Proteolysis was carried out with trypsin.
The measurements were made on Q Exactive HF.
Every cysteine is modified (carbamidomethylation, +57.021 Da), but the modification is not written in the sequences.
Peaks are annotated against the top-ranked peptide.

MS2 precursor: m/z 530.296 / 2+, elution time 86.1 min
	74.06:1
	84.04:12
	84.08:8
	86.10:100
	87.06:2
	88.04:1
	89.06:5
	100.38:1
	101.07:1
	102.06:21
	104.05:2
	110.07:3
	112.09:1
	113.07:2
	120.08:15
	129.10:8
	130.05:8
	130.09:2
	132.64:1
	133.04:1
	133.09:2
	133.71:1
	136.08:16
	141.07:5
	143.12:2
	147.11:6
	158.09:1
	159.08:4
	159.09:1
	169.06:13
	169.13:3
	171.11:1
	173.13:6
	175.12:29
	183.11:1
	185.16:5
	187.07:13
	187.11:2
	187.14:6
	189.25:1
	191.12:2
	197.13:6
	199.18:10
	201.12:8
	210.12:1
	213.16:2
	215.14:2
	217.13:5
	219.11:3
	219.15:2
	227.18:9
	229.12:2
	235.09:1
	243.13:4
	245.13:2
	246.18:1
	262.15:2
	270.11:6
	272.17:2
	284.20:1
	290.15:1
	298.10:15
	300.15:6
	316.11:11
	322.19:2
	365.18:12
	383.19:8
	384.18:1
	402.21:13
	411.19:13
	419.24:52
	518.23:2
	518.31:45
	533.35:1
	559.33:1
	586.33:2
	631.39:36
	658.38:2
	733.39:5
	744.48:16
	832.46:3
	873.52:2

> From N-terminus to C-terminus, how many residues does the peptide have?
Number of residues: 9.

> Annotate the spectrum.
ion	m/z
imm. E-18	84.04
imm. L/I	86.10
a1	102.06
imm. R-17	112.09
imm. F	120.08
y1-17	158.09
a2	159.08
b2-18	169.06
internal VP-28	169.13
y1	175.12
internal LV-28	185.16
b2	187.07
internal VP	197.13
internal LL-28	199.18
internal LV	213.16
internal EL-28	215.14
internal PF-28	217.13
internal LL	227.18
internal EL	243.13
internal PF	245.13
b3-18	298.10
internal GEL	300.15
b3	316.11
y2	322.19
y3-17	402.21
b4-18	411.19
y3	419.24
y4	518.31
y5	631.39
y6	744.48
y7	873.52

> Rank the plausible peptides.
EGELLVPFR
Match probability: 99%
Alternatives: none

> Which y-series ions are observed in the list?
y1, y2, y3, y4, y5, y6 and y7.

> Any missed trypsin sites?
No.

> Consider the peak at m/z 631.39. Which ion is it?
The signal at m/z 631.39 corresponds to y5, namely the last 5 residues (LVPFR), charge 1+.

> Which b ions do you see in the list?
b2 and b3.